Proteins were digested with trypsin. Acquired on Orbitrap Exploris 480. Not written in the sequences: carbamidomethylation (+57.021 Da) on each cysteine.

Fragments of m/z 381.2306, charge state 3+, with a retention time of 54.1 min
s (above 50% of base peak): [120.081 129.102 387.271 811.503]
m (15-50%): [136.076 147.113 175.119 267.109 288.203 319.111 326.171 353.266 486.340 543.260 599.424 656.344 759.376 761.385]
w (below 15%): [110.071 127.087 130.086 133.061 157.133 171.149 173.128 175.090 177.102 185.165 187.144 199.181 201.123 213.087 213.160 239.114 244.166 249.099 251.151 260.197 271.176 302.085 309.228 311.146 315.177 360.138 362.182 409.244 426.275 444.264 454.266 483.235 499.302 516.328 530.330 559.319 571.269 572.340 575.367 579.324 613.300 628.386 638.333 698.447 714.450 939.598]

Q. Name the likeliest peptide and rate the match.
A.
* AMKPDLVVIR, 0.99

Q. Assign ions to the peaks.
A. 175.119 y1; 288.203 y2; 387.271 y3; 486.340 y4; 599.424 y5; 714.450 y6; 811.503 y7; 939.598 y8; 543.260 b5; 656.344 b6; 271.176 y2-NH3; 638.333 b6-H2O; 175.090 a2; 326.171 internal PDL; 454.266 internal KPDL

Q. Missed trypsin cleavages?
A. It has none.